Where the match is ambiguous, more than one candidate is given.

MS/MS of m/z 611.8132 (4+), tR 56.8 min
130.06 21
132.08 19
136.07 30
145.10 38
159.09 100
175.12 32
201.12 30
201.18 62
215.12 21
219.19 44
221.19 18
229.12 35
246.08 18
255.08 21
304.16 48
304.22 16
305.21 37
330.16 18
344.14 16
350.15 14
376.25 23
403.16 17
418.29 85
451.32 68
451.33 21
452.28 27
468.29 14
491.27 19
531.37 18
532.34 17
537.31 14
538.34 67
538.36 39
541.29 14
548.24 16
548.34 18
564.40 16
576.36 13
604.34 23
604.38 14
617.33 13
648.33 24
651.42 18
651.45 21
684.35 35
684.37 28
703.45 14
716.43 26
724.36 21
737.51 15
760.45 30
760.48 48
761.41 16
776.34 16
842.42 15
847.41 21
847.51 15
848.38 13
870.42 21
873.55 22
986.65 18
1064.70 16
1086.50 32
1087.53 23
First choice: (itraq8)-YSEWTDWYMNILSK(itraq8)
Confidence: 90%
Mods: an iTRAQ 8-plex tag on the N-terminus and an iTRAQ 8-plex tag on K14; Elemental formula: C100[13C]14H166N24[15N]2O31S; Backbone bonds with an ion: 6 of 13
Ion assignments: 451.32 is y1 | 538.34 is y2 | 305.21 is cleaved tag | 684.35 is b3 | 1086.50 is b6 | 651.45 is y3 | 870.42 is b4 | 537.31 is b2-H2O

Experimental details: The sample was prepared from Arachis hypogaea. Recorded for this sample: run type: fraction series; material: shell; extract: high-pH reversed-phase peptide fraction; itraq channels: mixed treatment conditions. Digested with trypsin. The instrument was TripleTOF 5600.